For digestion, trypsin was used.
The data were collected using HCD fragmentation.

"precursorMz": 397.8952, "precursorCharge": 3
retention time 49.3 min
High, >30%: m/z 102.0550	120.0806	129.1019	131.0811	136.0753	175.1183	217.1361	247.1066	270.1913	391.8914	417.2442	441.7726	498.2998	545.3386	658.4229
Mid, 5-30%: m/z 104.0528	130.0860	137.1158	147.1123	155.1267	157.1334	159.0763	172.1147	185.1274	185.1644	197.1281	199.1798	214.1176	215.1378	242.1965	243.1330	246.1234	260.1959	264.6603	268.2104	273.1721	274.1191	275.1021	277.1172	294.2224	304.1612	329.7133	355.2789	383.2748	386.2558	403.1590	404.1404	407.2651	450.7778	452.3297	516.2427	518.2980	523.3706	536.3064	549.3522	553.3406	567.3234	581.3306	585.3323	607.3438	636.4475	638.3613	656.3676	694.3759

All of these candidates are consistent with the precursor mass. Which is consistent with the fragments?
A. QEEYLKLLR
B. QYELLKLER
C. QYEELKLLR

B, sequence QYELLKLER. How many b and y ions match? 1 for A, 9 for B and 3 for C.

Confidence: 99%
Fragment ions:
102.0550,E immonium
136.0753,Y immonium
175.1183,y1
264.6603,y4-NH3²⁺
273.1721,y4²⁺
274.1191,b2-H2O
275.1021,b2-NH3
304.1612,y2
329.7133,y5²⁺
386.2558,y6²⁺
391.8914,precursor-H2O³⁺
403.1590,b3-H2O
404.1404,b3-NH3
417.2442,y3
441.7726,y7-H2O²⁺
450.7778,y7²⁺
516.2427,b4-H2O
545.3386,y4
658.4229,y5
Likely co-fragmented peptide: RILDSAEFIK [z=3] - y1 147.1123, y2 260.1959, b2 270.1913, b3 383.2748, y3 407.2651, b4 498.2998, y4 536.3064, b5 585.3323, y5 607.3438, b6 656.3676, y6 694.3759